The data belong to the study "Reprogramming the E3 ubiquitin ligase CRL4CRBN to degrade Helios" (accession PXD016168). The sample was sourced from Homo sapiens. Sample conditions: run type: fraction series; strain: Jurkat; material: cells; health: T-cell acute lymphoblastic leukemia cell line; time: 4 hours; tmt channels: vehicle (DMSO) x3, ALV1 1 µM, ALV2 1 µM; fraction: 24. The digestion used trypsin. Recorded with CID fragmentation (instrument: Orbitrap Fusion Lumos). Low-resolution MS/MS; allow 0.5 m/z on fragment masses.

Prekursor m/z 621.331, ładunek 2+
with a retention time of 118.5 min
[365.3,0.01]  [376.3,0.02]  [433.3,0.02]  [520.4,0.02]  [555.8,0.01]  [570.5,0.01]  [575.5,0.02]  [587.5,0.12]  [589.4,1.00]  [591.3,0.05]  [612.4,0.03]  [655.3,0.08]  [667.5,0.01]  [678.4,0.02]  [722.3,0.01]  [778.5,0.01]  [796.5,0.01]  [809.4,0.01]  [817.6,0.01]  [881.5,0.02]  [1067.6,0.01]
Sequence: [+229.1629]-YM[+15.9949]DLLWR
Match confidence: 90%
Formula: C55[13C]4H89N12[15N]O14S
Share of listed intensity explained: 17%
Bonds covered: 3 of 6
Protein: Nuclear pore complex protein Nup155 (NUP155, O75694)
Position in protein: 1077-1083
Organism: Homo sapiens
Residues the ladder does not order: Y1-D3
Matched peaks:
- 587.5: y4
- 655.3: b3
- 612.4: parent-H2O++
- 881.5: b5
- 1067.6: b6